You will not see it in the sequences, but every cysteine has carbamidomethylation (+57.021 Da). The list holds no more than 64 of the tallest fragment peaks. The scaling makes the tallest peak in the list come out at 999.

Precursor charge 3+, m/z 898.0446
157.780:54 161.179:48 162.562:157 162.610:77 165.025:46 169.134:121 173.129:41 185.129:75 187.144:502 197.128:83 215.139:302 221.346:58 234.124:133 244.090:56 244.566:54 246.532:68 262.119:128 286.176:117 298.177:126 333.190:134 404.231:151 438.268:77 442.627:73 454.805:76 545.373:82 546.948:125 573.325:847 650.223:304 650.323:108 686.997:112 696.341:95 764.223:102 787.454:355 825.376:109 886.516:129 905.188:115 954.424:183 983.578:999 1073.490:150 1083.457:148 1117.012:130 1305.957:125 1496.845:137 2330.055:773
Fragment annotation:
333.190  y2 +WK
404.231  y3 +A
696.341  y5 +YE
825.376  y6 +E
954.424  y7 +E
1083.457  y8 +E
215.139  b2 +TL
286.176  b3 +A
197.128  b2-H2O
187.144  a2
Proposed sequence: TLAALDALDT(ph)DGENEEEEYEAWK (prob. 0.90)
Error: +0.3 ppm; Matched intensity: 23%; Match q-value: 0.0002; Measured neutral mass: 2691.112 Da

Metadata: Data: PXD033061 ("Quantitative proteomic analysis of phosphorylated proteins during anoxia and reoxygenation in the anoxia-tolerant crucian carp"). Sample species: Carassius carassius. Cleaved with trypsin. MS/MS acquired on Q Exactive.